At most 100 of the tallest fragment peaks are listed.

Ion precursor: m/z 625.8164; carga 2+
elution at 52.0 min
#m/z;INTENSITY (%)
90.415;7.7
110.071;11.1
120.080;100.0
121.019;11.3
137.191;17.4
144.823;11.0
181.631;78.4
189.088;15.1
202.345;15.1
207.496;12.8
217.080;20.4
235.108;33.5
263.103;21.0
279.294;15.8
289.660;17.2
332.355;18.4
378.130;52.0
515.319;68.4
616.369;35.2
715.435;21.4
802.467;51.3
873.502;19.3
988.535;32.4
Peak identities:
| m/z | ion |
|---|---|
| 515.319 | y5 |
| 616.369 | y6 +T |
| 715.435 | y7 +V |
| 802.467 | y8 +S |
| 873.502 | y9 +A |
| 988.535 | y10 +D |
| 263.103 | b2 +FD |
| 378.130 | b3 +D |
| 235.108 | a2 |
| 120.080 | F immonium |
Interpretation: FDDASVTPIGTK
How sure: 99%
Competing matches: nothing close
Modified residues: none
Elemental formula: C55H87N13O20
Bonds covered: 6 of 11
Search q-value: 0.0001

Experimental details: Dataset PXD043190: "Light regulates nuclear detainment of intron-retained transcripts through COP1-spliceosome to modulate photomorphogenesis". The sample was sourced from Arabidopsis thaliana. Conditions of this sample: genotype: DCS1 overexpression (YFP tag); treatment: immunoprecipitation bait DCS1 (YFP tag). Enzymatic digestion was performed using trypsin. Precursors were fragmented using HCD; instrument: Orbitrap Fusion.